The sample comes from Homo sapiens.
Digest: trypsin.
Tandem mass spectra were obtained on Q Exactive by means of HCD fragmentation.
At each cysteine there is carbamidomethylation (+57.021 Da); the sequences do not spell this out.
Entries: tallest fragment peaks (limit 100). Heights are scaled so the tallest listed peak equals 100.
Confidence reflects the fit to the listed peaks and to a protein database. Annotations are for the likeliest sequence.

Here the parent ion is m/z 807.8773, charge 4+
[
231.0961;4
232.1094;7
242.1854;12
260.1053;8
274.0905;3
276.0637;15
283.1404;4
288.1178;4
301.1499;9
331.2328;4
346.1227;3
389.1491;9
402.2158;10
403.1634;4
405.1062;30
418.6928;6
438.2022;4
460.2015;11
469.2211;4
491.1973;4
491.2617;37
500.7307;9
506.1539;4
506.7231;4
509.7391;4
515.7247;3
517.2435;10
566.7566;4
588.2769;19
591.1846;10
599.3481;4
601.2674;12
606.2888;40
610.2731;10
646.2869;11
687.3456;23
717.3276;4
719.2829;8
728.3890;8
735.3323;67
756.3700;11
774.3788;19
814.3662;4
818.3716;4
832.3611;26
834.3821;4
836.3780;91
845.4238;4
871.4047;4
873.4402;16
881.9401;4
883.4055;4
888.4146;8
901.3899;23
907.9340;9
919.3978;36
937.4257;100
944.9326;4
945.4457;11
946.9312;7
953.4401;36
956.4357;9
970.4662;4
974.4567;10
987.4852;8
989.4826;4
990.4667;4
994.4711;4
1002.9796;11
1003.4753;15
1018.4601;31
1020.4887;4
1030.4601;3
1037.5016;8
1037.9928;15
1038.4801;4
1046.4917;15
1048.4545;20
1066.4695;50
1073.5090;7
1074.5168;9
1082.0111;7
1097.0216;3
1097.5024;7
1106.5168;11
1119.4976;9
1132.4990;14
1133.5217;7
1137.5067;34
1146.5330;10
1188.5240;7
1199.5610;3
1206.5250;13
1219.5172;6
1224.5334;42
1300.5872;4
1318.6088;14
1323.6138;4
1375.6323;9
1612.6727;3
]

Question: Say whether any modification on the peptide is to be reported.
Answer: No, there is none to report.

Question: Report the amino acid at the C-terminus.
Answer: Residue: lysine (K).

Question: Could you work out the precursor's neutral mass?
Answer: Computed: 3227.480 Da. Method: (m/z − 1.00728) × 4.

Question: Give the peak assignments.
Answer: 937.4257 is y8, 836.3780 is y7, 735.3323 is y6, 1066.4695 is y9, 1224.5334 is y11, 606.2888 is y5, 491.2617 is y4, 953.4401 is b16^2, 919.3978 is b7, 1137.5067 is y10, 1018.4601 is b8, 405.1062 is CDE internal, 832.3611 is b6, 901.3899 is b7-H2O, 1048.4545 is y9-H2O, 588.2769 is y5-H2O, 873.4402 is b15^2, 276.0637 is CD internal, 1003.4753 is b17^2 iso1, 1046.4917 is b18^2, 1037.9928 is b18-NH3^2, 1132.4990 is b9, 1318.6088 is b11, 1206.5250 is y11-H2O, 242.1854 is b2, 601.2674 is b10-H2O^2, 1002.9796 is b17^2, 460.2015 is b7^2, 646.2869 is b5, 610.2731 is b10^2, 591.1846 is CDEW internal, 1146.5330 is b20^2, 402.2158 is b3, 517.2435 is b4, 1119.4976 is y10-H2O, 389.1491 is ECV internal, 301.1499 is SVN internal, 1375.6323 is b12, 500.7307 is b8-H2O^2, 1037.5016 is b18-H2O^2, 260.1053 is CV internal, 1082.0111 is b19^2, 1097.5024 is y20-NH3^2, 1073.5090 is b19-NH3^2, 232.1094 is CV-CO internal, 946.9312 is y17-H2O^2, 418.6928 is y7^2, 231.0961 is ET internal, 469.2211 is y8^2, 990.4667 is a8, 331.2328 is y3, 818.3716 is y7-H2O, 506.1539 is TEDC internal, 288.1178 is SAE internal, 717.3276 is y6-H2O, 403.1634 is EWS internal, 566.7566 is b9^2, 283.1404 is SVN-H2O internal, 944.9326 is b16-NH3^2, 509.7391 is b8^2, 1323.6138 is y12, 994.4711 is b17-NH3^2, 1300.5872 is b11-H2O, 346.1227 is TED internal, 1097.0216 is y20-H2O^2, 1612.6727 is y14

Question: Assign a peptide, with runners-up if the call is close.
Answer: LKCDEWSVNSVGKIECVSAETTEDCIAK [firm]

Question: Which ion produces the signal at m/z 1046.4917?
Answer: The peak at m/z 1046.4917 belongs to b18^2, i.e. the first 18 residues (LKCDEWSVNSVGKIECVS), charge 2+.

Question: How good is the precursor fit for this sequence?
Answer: theoretical_mz=807.8769; error=+0.5 ppm.

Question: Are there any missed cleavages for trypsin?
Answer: 2 found, after K2 and K13.